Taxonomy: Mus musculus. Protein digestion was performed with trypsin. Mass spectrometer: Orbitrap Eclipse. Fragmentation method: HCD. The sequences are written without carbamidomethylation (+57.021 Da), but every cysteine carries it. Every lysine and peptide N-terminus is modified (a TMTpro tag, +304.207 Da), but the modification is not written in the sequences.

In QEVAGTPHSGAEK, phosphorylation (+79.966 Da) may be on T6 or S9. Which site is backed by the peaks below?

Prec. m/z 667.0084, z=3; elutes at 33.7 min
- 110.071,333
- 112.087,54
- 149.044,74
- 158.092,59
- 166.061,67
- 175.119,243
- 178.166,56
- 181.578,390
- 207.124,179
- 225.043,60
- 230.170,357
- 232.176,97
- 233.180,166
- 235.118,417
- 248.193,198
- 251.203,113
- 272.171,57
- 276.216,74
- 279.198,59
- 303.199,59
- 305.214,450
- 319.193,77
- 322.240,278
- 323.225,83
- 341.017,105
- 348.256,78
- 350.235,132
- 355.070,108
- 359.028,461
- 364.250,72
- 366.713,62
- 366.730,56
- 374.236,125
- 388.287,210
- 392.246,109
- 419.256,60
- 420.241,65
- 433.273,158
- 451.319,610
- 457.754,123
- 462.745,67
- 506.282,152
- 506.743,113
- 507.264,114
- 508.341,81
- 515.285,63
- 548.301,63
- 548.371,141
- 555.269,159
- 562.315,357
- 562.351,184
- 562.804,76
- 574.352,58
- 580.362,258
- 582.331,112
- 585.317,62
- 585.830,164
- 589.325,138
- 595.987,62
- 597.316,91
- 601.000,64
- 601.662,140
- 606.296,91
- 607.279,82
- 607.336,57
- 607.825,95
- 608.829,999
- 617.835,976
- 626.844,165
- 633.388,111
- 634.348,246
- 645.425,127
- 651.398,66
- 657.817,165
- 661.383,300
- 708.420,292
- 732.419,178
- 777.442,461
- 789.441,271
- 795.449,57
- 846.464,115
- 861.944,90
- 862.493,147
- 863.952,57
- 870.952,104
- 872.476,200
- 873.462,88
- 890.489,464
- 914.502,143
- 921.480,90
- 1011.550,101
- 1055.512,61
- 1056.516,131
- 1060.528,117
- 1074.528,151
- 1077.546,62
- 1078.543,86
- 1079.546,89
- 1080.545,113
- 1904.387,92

With the modification on S9 there is a fit to y6 2+ at 506.743, y7 2+ at 555.269 and b6 at 890.489; with it on T6 there is not. Site: S9. Peptide: QEVAGTPHS(ph)GAEK.

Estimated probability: 99%
Marked peaks: 110.07 is immonium H, 305.21 is tag ion, 433.27 is b1, 451.32 is y1, 457.75 is y6-H3PO4 2+, 506.28 is y7-H3PO4 2+, 506.74 is y6 2+, 555.27 is y7 2+, 562.32 is b2, 562.35 is y2-H2O, 562.80 is b8 2+, 580.36 is y2, 585.32 is y9-H3PO4 2+, 597.32 is b9-H3PO4 2+, 633.39 is a3, 634.35 is precursor-H3PO4 3+, 651.40 is y3, 661.38 is b3, 708.42 is y4, 732.42 is b4, 777.44 is y5-H3PO4, 789.44 is b5, 862.49 is a6, 872.48 is b6-H2O, 873.46 is b6-NH3, 890.49 is b6, 914.50 is y6-H3PO4, 1011.55 is y7-H3PO4